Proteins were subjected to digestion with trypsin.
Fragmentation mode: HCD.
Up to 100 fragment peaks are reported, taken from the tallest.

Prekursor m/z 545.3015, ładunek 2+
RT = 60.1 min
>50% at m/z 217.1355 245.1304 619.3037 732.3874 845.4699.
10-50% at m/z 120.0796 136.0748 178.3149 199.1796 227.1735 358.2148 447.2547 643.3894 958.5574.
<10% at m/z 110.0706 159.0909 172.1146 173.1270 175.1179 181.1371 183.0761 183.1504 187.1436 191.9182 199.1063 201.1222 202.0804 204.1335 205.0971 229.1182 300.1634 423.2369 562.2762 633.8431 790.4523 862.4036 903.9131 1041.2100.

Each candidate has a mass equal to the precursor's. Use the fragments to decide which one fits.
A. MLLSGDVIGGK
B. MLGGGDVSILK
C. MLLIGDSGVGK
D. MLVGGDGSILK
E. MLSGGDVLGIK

C, which is MLLIGDSGVGK.

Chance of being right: 0.99
Ions assigned: 199.1796 internal-LL-CO | 204.1335 y2+ | 217.1355 a2+ | 227.1735 internal-LL | 245.1304 b2+ | 358.2148 b3+ | 423.2369 y9++ | 447.2547 y5+ | 562.2762 y6+ | 619.3037 y7+ | 732.3874 y8+ | 845.4699 y9+ | 958.5574 y10+